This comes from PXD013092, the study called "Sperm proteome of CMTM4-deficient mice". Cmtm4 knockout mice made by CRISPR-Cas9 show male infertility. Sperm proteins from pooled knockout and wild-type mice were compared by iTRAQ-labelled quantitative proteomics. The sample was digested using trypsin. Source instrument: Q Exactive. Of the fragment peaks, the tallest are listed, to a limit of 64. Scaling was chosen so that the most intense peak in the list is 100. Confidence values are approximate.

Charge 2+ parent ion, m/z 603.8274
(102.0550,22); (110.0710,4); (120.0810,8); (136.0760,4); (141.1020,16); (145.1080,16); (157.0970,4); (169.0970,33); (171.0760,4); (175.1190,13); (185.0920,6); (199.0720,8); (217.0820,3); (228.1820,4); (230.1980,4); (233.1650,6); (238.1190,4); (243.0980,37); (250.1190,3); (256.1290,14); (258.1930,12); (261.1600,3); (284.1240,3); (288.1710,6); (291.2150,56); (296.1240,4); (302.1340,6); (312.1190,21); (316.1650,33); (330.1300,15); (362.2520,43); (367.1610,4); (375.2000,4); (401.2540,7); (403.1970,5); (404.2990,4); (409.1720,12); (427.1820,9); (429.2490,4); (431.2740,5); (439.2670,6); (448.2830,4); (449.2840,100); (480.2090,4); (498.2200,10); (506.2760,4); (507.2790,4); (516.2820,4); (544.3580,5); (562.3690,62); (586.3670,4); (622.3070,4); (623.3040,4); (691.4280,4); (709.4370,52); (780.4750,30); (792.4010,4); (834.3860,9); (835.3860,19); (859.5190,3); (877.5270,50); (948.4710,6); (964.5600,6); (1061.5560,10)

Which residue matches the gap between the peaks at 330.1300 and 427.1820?
Difference 97.0520, in line with proline (P) (residue mass 97.0528).

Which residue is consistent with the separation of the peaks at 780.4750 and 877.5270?
The interval measures 97.0520 and matches proline (P), residue mass 97.0528.

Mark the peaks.
- 102.0550: imm(E)
- 120.0810: imm(F)
- 141.1020: int. PA-CO
- 145.1080: tag ion
- 157.0970: int. SP-CO
- 169.0970: int. PA
- 185.0920: int. SP
- 199.0720: int. ES-H2O
- 217.0820: int. ES
- 233.1650: int. FL-CO
- 238.1190: int. SPA-H2O
- 243.0980: b2
- 256.1290: int. SPA
- 261.1600: int. FL
- 291.2150: y1
- 302.1340: a3
- 312.1190: b3-H2O
- 316.1650: int. PAF
- 330.1300: b3
- 362.2520: y2
- 403.1970: int. SPAF
- 409.1720: b4-H2O
- 427.1820: b4
- 429.2490: int. PAFL
- 431.2740: y3-H2O
- 439.2670: y7++
- 449.2840: y3
- 480.2090: b5-H2O
- 498.2200: b5
- 516.2820: int. PAFLS
- 544.3580: y4-H2O
- 562.3690: y4
- 691.4280: y5-H2O
- 709.4370: y5
- 780.4750: y6
- 859.5190: y7-H2O
- 877.5270: y7
- 964.5600: y8

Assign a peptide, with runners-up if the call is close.
(ac)-AESPAFLSAK(itraq4)
Posterior probability: 0.99

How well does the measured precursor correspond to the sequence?
Referenced to the computed m/z of 603.8280, the error is -0.9 ppm.

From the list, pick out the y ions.
y1, y2, y3, y4, y5, y6, y7 and y8.